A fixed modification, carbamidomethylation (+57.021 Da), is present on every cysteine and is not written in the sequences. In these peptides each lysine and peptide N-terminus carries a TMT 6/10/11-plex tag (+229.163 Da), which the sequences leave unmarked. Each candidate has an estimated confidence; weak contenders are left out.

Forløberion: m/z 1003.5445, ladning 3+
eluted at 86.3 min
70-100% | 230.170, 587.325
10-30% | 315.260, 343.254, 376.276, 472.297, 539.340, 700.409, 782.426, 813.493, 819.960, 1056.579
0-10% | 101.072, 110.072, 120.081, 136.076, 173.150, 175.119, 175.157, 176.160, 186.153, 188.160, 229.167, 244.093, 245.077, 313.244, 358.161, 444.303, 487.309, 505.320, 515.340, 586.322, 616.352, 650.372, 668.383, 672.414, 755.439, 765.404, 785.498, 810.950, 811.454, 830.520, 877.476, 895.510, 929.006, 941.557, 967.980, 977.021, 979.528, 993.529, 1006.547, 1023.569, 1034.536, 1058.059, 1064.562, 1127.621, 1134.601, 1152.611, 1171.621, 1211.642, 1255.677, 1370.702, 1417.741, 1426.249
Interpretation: LEDLLQDAQDEKEQLNEYK (0.99)
Mods: only the fixed ones
Elemental formula: C123[13C]12H217N28[15N]3O45
Monoisotopic mass: 3007.5958 Da
Precursor mass error: +5.3 ppm
Intensity explained: 87%
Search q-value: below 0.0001
Protein match: Plectin (Plec, Q9QXS1)
Order taken from the database: none
Identified fragments: 101.072: Q immonium; 136.076: Y immonium; 230.170: tag ion; 244.093: int QD; 245.077: int ED; 315.260: a1; 343.254: b1; 358.161: int EDL; 376.276: y1; 444.303: a2; 472.297: b2; 487.309: int EK; 539.340: y2; 587.325: b3; 616.352: int EKE; 650.372: y3-H2O; 668.383: y3; 672.414: a4; 700.409: b4; 755.439: y8^2; 765.404: y4-NH3; 782.426: y4; 785.498: a5; 810.950: y9-H2O^2; 811.454: y9-NH3^2; 813.493: b5; 819.960: y9^2; 877.476: y10^2; 895.510: y5; 929.006: b12^2; 941.557: b6; 977.021: y12^2; 993.529: b13^2; 1006.547: y6-NH3; 1023.569: y6; 1034.536: y13^2; 1056.579: b7; 1127.621: b8; 1134.601: y7-H2O; 1152.611: y7; 1211.642: y16^2; 1255.677: b9; 1370.702: b10

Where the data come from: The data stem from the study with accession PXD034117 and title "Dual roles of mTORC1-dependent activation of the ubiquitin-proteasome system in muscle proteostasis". The sample under study is from Mus musculus. Sample conditions: material: skeletal muscle. Peptides were produced with trypsin as the protease. The spectra were recorded on Q Exactive HF.